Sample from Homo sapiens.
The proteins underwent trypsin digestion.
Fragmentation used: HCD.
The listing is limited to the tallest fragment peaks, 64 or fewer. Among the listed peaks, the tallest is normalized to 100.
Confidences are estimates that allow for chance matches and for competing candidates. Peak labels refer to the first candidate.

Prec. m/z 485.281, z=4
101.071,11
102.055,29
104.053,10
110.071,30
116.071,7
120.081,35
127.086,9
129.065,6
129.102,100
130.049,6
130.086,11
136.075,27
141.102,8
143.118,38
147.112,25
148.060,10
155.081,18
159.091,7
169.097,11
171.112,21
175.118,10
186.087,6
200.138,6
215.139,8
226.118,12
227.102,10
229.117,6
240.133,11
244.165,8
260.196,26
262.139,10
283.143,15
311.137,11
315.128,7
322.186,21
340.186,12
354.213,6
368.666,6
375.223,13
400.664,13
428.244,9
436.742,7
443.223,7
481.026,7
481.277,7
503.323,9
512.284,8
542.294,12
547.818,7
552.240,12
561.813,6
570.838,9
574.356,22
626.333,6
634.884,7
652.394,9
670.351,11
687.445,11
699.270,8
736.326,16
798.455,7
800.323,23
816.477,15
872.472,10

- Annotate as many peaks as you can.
  y1 = 147.112; y2 = 262.139; y3 = 375.223; y4 = 503.323; y5 = 574.356; y6 = 687.445; y7 = 816.477; y11++ = 570.838; y12++ = 634.884; b4 = 443.223; b5 = 542.294; b6 = 670.351; b7 = 798.455; b8++ = 428.244; b10++ = 512.284; b11++ = 561.813; b12++ = 626.333; y1-H2O = 129.102; y1-NH3 = 130.086; b2-NH3 = 169.097; prec-NH3++++ = 481.026; int(GPA) = 226.118; int(GQE) = 315.128; int(KGPA) = 354.213; imm(Q) = 101.071; imm(E) = 102.055; prec-NH3++++ iso1 = 481.277

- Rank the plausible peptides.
  KGQEVQKGPAVEIAKLDK, 0.99

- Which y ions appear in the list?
  y1, y2, y3, y4, y5, y6, y7, y11 and y12.

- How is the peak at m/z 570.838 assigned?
  mz=570.838; ion=y11++; description=the last 11 residues (GPAVEIAKLDK), charge 2+

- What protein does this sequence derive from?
  Dynein axonemal intermediate chain 1 (DNAI1, Q9UI46), residues 670 to 687.